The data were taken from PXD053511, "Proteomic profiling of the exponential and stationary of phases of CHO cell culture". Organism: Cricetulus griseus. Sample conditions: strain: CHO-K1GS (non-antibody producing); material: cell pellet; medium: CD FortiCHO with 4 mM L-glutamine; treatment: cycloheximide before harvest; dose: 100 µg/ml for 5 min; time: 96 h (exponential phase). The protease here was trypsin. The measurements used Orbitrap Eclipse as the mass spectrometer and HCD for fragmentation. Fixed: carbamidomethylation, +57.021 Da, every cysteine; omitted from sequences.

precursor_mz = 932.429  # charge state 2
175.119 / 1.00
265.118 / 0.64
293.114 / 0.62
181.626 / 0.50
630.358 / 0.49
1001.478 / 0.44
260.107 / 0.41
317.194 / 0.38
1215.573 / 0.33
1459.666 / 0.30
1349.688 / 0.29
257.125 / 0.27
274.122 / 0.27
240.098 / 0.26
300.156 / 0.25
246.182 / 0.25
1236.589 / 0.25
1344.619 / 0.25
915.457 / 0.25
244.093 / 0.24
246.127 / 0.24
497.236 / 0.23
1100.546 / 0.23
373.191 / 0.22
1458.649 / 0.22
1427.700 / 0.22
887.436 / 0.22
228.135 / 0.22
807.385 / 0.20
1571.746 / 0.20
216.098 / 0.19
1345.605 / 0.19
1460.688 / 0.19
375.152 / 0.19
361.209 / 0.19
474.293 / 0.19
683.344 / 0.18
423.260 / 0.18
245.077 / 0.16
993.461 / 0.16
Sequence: EYLNEDVNGFMEYLK (99%)
Chemical formula: C84H122N18O28S
Backbone bonds with an ion: 9 of 14
Protein: Zinc finger CCHC domain-containing protein 9 (Zcchc9, G3I7B9)
Residues whose order the peaks leave open: E1-Y2, G9-F10, M11-E12, Y13-K15
Annotated peaks:
423.260  y3
683.344  y5
887.436  y7
1001.478  y8
1100.546  y9
1215.573  y10
1344.619  y11
1458.649  y12
1571.746  y13
293.114  b2
265.118  a2